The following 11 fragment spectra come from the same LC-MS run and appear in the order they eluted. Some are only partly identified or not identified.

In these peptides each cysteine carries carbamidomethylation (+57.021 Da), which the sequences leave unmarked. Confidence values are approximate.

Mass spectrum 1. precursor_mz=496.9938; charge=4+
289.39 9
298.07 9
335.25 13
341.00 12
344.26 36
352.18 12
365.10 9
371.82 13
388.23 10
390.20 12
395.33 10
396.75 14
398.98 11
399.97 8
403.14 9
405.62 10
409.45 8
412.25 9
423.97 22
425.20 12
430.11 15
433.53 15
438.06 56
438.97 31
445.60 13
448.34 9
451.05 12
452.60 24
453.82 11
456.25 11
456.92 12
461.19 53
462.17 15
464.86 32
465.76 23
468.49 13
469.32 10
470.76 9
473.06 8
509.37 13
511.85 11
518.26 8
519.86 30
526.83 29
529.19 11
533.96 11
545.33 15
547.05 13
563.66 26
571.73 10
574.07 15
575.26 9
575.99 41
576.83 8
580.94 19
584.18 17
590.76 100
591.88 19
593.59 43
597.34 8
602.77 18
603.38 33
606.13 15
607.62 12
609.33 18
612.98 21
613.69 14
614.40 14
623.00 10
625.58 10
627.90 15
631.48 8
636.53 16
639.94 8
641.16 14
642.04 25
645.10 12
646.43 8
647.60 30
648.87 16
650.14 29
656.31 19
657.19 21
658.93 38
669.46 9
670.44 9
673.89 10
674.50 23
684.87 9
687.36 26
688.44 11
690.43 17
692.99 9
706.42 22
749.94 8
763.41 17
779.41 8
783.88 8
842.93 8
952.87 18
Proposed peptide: not identified
Neutral mass: 1983.946 Da

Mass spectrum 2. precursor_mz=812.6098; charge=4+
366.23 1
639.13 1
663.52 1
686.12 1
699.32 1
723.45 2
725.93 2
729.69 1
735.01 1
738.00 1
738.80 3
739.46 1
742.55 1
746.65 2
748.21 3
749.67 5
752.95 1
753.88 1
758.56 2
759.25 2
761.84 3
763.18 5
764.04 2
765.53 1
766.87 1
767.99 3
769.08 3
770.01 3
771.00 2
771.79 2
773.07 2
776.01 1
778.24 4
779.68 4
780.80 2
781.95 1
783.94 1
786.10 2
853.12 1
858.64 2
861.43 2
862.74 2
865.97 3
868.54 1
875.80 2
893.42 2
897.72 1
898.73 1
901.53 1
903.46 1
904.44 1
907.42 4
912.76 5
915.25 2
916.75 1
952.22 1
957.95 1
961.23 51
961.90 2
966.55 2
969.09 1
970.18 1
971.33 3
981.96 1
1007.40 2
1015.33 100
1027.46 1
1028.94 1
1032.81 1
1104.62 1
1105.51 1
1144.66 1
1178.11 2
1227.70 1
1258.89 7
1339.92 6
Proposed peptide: no confident match
Neutral mass: 3246.410 Da

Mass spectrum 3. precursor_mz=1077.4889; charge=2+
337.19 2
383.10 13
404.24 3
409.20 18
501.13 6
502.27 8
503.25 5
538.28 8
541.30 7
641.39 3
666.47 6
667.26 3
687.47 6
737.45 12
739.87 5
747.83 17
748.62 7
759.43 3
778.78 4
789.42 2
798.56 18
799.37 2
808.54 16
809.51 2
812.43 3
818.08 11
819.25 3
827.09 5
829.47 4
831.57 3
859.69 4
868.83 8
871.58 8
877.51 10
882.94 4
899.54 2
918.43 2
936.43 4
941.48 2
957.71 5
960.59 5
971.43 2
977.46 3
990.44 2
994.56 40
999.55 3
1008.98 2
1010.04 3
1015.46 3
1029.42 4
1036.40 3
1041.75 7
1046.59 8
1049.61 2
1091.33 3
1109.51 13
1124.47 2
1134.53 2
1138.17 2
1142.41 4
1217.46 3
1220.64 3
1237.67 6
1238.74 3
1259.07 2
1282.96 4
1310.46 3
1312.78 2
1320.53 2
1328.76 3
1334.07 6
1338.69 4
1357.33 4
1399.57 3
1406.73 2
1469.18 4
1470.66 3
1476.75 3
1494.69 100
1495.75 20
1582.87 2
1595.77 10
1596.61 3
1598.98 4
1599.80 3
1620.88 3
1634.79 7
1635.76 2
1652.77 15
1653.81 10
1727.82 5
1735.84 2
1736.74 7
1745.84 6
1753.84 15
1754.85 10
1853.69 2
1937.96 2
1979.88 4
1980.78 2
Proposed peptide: (+27.99)-ATTVTGTPCQDWAAQEPHR
How sure: favoured, 65%
Next best: AT(+27.99)TVTGTPCQDWAAQEPHR (outside chance, 15%); ATT(+27.99)VTGTPCQDWAAQEPHR (outside chance, 10%)
The doubt is over which residue is modified.
Species: Homo sapiens; Neutral mass: 2152.963 Da
Marked peaks (best match): 383.10 is b4-H2O, 409.20 is y3, 502.27 is b5, 538.28 is y4, 541.30 is b6-H2O, 666.47 is y5, 737.45 is y6, 747.83 is y12++, 798.56 is y13++, 808.54 is y7, 809.51 is y7 isotope, 818.08 is y14-H2O++, 877.51 is y15++, 994.56 is y8, 1109.51 is y9, 1220.64 is y10-NH3, 1237.67 is y10, 1238.74 is y10 isotope, 1399.57 is b13-H2O, 1470.66 is b14-H2O, 1476.75 is y12-H2O, 1494.69 is y12, 1495.75 is y12 isotope, 1595.77 is y13, 1596.61 is y13 isotope, 1634.79 is y14-H2O, 1652.77 is y14, 1653.81 is y14 isotope, 1727.82 is b16-H2O, 1735.84 is y15-H2O, 1736.74 is y15-NH3, 1745.84 is b16, 1753.84 is y15, 1754.85 is y15 isotope, 1979.88 is b18, 1980.78 is b18 isotope

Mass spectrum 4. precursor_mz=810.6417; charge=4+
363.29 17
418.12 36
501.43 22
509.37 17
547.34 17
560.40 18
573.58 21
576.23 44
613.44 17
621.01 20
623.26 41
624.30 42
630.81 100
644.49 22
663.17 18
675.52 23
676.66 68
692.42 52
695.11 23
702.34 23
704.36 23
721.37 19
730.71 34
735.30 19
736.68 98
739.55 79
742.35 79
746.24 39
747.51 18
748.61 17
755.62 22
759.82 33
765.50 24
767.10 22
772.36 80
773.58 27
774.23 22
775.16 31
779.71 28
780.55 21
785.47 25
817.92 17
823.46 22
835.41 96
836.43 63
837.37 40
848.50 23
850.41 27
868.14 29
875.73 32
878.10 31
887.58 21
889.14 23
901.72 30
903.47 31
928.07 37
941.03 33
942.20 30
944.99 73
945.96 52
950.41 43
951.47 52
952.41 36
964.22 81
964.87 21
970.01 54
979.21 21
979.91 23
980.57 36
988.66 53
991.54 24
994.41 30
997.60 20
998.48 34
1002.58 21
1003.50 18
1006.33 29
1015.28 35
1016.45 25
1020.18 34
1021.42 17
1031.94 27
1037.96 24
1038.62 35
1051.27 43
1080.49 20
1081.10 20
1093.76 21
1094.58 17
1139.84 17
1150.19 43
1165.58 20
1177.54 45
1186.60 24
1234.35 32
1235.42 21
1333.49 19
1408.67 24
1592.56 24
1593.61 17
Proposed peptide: APYYNYKDPAGHFHQVWYDNPQSISLK isolated at M+1
How sure: uncertain, 55%
Next best: APYYNYKDPAGHFHQVWYDN(+0.98)PQSISLK (outside chance, 20%); APYYNYKDPAGHFHQVWYDNPQ(+0.98)SISLK (outside chance, 10%); something unlisted (outside chance, 15%)
Species: Homo sapiens; Neutral mass: 3238.538 Da (M+1 peak)
Marked peaks (best match): 501.43 is y9++, 547.34 is y5, 621.01 is b11++, 675.52 is y6, 742.35 is y19+++, 772.36 is y7 or b6, 944.99 is b16++, 970.01 is y24+++, 1015.28 is b8, 1016.45 is b8 isotope, 1037.96 is b17++, 1165.58 is b10-H2O, 1234.35 is y21++ or b20++

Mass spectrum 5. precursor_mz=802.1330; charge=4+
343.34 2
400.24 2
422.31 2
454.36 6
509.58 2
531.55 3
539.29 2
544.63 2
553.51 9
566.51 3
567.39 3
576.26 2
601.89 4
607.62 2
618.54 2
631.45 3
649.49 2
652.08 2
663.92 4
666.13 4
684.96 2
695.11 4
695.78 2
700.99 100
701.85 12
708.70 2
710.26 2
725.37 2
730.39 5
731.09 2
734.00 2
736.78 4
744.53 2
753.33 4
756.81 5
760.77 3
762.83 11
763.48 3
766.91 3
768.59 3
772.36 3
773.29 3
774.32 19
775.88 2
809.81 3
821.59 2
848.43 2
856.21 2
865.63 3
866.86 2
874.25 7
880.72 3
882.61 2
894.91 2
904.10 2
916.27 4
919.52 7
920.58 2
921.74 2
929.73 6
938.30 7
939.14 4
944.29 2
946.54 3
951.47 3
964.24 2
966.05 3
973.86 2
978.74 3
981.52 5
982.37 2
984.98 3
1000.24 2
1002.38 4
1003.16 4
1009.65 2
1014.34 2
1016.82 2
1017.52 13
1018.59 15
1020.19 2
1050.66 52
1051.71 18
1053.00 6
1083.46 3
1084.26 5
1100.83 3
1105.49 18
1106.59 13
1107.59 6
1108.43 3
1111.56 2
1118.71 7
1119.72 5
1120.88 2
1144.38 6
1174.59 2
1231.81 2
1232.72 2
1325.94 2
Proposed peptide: GQHPLEWAWPGAQEAPATGDKDSEDTGVVR isolated at M+1
How sure: probable, 95%
Formula: C139H206N40O48; Monoisotopic mass: 3203.4908 Da; Cleavages seen: 4 of 29; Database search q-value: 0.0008; Species: Homo sapiens; Neutral mass: 3204.503 Da (M+1 peak)
Marked peaks: 553.51 is b9++ or y10++, 700.99 is y21+++, 762.83 is y22+++, 774.32 is y15++, 848.43 is b7, 919.52 is b8, 920.58 is b8 isotope, 1050.66 is y21++ or b20++, 1105.49 is y10 or b9

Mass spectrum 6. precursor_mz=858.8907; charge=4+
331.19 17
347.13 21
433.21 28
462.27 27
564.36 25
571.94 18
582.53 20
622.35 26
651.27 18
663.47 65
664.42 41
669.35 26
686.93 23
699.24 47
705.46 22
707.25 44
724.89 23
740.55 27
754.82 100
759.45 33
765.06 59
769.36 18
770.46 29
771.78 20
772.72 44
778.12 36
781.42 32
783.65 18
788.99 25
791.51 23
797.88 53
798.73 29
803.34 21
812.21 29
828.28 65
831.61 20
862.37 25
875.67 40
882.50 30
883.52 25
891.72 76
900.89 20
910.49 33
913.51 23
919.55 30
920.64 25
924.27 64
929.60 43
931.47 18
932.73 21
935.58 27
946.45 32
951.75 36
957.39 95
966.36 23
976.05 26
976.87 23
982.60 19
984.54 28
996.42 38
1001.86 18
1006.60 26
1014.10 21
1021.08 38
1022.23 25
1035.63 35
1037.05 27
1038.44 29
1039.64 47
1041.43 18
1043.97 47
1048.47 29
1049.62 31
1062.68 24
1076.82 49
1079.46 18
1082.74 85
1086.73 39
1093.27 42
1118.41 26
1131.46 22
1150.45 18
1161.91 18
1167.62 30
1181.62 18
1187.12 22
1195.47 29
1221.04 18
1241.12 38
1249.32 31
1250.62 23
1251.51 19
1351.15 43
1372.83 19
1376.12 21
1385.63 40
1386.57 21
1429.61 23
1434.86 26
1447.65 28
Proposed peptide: EVVTDQFLCSGTQEDESPCKGESGGAVFLER isolated at M+1
How sure: uncertain, 60%
Next best: EVVTDQFLCSGTQ(+0.98)EDESPCKGESGGAVFLER (outside chance, 10%); something unlisted (outside chance, 30%)
Neutral mass: 3431.534 Da (M+1 peak)
Marked peaks (best match): 564.36 is y4, 663.47 is y5, 699.24 is y19+++, 705.46 is y13++, 791.51 is y7, 919.55 is y17++, 935.58 is y9, 1035.63 is y28+++, 1048.47 is y19++, 1249.32 is b22++, 1250.62 is y23++, 1434.86 is b27++, 1447.65 is b13-H2O

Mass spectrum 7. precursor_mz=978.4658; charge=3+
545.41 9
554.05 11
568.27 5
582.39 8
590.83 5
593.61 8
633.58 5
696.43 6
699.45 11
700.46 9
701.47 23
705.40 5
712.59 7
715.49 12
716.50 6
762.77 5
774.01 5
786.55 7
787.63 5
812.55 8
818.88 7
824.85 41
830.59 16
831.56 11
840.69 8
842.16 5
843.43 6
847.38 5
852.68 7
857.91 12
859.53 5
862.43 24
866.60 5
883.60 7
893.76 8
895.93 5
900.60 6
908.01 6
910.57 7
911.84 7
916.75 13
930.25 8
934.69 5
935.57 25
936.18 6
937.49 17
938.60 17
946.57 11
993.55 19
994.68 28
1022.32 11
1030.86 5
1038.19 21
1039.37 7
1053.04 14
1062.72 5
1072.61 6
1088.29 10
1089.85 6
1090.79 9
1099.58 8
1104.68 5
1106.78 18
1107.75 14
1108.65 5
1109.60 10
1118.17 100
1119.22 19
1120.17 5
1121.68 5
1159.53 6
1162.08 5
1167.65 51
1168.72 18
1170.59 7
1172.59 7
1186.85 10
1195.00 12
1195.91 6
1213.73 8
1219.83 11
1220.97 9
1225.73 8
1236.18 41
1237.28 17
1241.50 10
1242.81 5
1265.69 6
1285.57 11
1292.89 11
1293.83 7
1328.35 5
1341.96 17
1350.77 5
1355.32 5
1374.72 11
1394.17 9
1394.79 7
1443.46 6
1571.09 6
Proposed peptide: EGYLHVCSN(+0.98)GLCCYLLYERPTLSK
How sure: uncertain, 60%
Next best: something unlisted (uncertain, 40%)
Neutral mass: 2932.376 Da
Marked peaks: 545.41 is y5, 554.05 is y9++, 582.39 is b5-H2O, 696.43 is b12++, 699.45 is b6, 701.47 is y6, 812.55 is y7-H2O, 824.85 is y20+++, 830.59 is y7, 831.56 is y7 isotope, 857.91 is b14++, 859.53 is b7, 862.43 is y21+++, 916.75 is y22+++, 946.57 is b8, 993.55 is y8, 994.68 is y16++, 1038.19 is y17++, 1106.78 is y9, 1107.75 is y9 isotope, 1118.17 is y18++, 1167.65 is y19++, 1195.00 is b19++, 1219.83 is y10, 1220.97 is y10 isotope, 1236.18 is y20++, 1292.89 is y21++, 1350.77 is b22++

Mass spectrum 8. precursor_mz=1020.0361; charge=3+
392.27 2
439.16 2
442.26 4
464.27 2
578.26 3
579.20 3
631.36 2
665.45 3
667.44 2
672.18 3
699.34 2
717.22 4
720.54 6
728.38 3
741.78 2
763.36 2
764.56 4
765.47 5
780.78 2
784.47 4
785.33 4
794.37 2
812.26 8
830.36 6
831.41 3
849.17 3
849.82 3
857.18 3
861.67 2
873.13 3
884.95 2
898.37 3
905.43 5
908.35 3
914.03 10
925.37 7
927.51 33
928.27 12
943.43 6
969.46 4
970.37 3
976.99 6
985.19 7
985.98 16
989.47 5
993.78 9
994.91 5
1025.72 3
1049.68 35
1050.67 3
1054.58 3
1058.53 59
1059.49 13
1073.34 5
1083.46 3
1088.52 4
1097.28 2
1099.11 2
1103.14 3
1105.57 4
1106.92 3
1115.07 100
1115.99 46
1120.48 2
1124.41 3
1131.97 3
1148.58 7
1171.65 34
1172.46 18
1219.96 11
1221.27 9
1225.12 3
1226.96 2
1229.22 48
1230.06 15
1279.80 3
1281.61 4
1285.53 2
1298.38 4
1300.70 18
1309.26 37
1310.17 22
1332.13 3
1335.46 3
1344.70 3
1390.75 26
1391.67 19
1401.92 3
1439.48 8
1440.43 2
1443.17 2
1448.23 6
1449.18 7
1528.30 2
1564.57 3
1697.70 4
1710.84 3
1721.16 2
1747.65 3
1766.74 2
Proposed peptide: YDYCDILECEEECMHCSGENYD(-18.01)GK
How sure: favoured, 80%
Next best: something unlisted (outside chance, 20%)
Neutral mass: 3057.086 Da
Marked peaks: 442.26 is b3, 464.27 is y4, 578.26 is y5, 717.22 is b5, 812.26 is b6-H2O, 830.36 is b6, 831.41 is b6 isotope, 914.03 is y15++, 925.37 is b7-H2O, 927.51 is y22+++, 943.43 is b7, 993.78 is y16++, 1058.53 is y17++, 1115.07 is y18++, 1171.65 is y19++, 1219.96 is y20-H2O++, 1229.22 is y20++, 1309.26 is y21++, 1390.75 is y22++, 1439.48 is y12, 1440.43 is y12 isotope, 1697.70 is y14

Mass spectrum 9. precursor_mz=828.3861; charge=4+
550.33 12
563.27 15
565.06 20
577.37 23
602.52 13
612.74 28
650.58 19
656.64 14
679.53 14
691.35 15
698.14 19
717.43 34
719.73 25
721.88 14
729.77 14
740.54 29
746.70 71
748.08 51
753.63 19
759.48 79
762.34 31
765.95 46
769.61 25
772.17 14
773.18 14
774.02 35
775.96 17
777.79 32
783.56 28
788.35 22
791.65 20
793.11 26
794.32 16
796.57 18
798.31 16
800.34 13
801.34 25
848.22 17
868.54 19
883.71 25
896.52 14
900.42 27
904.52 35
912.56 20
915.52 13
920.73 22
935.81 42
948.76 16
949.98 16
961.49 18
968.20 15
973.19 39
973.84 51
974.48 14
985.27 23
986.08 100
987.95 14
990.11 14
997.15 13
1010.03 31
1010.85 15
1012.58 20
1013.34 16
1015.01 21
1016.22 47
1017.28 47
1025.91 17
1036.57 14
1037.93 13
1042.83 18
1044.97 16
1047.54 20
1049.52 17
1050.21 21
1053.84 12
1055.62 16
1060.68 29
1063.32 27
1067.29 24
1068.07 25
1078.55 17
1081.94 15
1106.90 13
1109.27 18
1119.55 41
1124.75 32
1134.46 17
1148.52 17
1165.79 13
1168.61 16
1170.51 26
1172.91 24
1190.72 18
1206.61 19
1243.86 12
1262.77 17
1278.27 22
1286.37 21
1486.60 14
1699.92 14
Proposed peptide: no reliable match
Neutral mass: 3309.515 Da

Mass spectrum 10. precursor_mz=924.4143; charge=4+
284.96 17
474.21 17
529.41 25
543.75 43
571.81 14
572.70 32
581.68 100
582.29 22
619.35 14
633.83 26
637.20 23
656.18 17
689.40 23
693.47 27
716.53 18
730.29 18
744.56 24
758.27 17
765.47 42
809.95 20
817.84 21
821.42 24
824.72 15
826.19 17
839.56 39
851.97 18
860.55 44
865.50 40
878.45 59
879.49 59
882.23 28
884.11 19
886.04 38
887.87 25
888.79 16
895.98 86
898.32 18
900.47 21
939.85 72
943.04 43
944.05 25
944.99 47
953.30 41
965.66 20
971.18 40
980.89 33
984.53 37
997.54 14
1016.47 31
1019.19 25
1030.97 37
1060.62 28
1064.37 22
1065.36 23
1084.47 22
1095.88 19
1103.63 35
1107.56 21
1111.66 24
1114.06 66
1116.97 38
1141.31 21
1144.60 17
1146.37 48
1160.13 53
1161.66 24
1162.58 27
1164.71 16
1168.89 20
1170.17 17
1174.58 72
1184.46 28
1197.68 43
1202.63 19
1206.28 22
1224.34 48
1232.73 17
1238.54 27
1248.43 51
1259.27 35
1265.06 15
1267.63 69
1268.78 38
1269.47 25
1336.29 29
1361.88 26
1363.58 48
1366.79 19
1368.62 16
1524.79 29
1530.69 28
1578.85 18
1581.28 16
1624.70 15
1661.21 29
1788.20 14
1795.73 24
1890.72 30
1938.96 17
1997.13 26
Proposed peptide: ADDKVYPGEQYTYMLLATEEQSPGEGDGNCVTR isolated at M+1
How sure: favoured, 75%
Next best: something unlisted (outside chance, 25%)
Neutral mass: 3693.628 Da (M+1 peak)
Marked peaks: 529.41 is b5, 633.83 is b11++, 817.84 is y15++, 821.42 is y7, 878.45 is y8, 887.87 is b15++, 971.18 is b17-H2O++, 1030.97 is b18++, 1064.37 is y10, 1103.63 is b10, 1161.66 is y11, 1170.17 is y31+++, 1238.54 is a11, 1248.43 is y12, 1530.69 is b13

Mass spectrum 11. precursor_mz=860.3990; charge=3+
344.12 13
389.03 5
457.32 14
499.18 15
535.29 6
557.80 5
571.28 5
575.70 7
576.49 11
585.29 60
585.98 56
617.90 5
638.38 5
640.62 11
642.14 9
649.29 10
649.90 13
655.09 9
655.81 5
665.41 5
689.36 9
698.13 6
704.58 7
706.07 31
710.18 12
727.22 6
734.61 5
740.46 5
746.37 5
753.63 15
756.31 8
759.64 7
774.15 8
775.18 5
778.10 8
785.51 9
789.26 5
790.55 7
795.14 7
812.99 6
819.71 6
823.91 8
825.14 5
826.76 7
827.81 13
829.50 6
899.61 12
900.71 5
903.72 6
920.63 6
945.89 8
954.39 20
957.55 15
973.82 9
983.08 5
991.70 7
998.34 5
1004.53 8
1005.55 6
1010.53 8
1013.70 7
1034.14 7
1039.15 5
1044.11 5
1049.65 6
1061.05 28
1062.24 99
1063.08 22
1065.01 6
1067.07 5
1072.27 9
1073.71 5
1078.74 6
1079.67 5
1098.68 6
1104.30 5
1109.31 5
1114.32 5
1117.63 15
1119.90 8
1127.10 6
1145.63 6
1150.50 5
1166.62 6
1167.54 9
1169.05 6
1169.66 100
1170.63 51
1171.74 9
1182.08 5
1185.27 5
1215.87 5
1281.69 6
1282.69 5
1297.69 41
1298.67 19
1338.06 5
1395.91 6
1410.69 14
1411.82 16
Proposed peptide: TLEIPGNS(+27.99)DPNMIPDGDFNSYVR
How sure: uncertain, 55%
Next best: (+27.99)-TLEIPGNSDPNMIPDGDFNSYVR (outside chance, 20%); something unlisted (outside chance, 25%)
The doubt is over which residue is modified.
Neutral mass: 2578.175 Da
Marked peaks (best match): 344.12 is b3, 457.32 is b4, 585.29 is y10++, 638.38 is y5, 640.62 is b12-H2O++, 642.14 is y11++, 649.29 is b12++, 706.07 is b13++, 785.51 is y6, 812.99 is y14++, 957.55 is y8, 1004.53 is y18-H2O++, 1013.70 is y18++, 1062.24 is y19++, 1072.27 is b20++, 1166.62 is b11, 1169.66 is y10, 1170.63 is y10 isotope, 1297.69 is b12, 1298.67 is b12 isotope, 1410.69 is b13, 1411.82 is b13 isotope

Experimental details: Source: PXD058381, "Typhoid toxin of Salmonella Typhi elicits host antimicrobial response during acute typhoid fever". The biological material was derived from Homo sapiens. Experimental condition: material: blood plasma, immunodepleted of 14 abundant proteins. The digestion used trypsin. Instrument used: LTQ Orbitrap Elite. Fragmentation used: CID. The fragment scans are low resolution (about ±0.5 m/z).